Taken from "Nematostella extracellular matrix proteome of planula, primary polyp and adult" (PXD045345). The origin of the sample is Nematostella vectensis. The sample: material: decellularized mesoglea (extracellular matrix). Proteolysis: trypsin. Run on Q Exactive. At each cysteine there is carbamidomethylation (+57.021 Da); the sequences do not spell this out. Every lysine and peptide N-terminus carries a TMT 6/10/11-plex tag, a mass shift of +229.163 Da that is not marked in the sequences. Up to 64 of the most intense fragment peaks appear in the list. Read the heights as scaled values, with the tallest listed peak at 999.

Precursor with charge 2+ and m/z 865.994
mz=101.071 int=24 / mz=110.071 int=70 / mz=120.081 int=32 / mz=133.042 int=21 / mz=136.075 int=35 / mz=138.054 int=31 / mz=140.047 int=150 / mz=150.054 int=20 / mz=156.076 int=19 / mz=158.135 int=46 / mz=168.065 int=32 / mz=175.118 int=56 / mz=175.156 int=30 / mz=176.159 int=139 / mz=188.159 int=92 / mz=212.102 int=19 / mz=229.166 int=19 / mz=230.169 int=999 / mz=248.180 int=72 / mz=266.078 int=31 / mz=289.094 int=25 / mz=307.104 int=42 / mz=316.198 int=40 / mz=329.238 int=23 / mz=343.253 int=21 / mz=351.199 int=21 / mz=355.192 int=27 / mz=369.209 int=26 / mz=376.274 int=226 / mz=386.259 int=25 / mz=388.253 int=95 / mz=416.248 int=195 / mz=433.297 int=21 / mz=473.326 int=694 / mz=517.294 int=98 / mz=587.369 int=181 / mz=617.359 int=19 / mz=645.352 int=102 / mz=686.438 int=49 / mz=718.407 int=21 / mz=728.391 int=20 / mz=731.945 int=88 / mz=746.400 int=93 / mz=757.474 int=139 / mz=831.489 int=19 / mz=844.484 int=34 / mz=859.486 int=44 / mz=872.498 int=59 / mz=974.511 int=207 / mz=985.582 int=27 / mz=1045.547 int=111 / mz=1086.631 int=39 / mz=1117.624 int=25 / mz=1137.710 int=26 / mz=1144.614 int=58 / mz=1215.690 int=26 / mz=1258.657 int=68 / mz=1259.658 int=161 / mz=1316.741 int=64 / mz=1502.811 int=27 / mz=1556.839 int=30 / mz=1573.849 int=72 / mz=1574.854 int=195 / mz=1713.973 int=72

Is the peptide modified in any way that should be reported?
No modification to report.

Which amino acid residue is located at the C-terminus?
K, lysine.

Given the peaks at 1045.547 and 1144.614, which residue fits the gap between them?
The gap comes to 99.067. The residue that fits is valine (V), residue mass 99.068.

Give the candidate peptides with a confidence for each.
WTQTLDAVNPK, probability 0.99

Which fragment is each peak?
whole tag at 230.169; y2 at 473.326; y1 at 376.274; b6 at 974.511; b1 at 416.248; y3 at 587.369; y5 at 757.474; b7 at 1045.547; b3 at 645.352; b2 at 517.294; a1 at 388.253; b4 at 746.400; b9 at 1258.657; y6 at 872.498; b8 at 1144.614; y4 at 686.438; b5 at 859.486; y8 at 1086.631; y7 at 985.582; imm. Q at 101.071; a4 at 718.407; b4-H2O at 728.391; a3 at 617.359; NP internal at 212.102; a5 at 831.489

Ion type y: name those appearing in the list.
y1, y2, y3, y4, y5, y6, y7 and y8.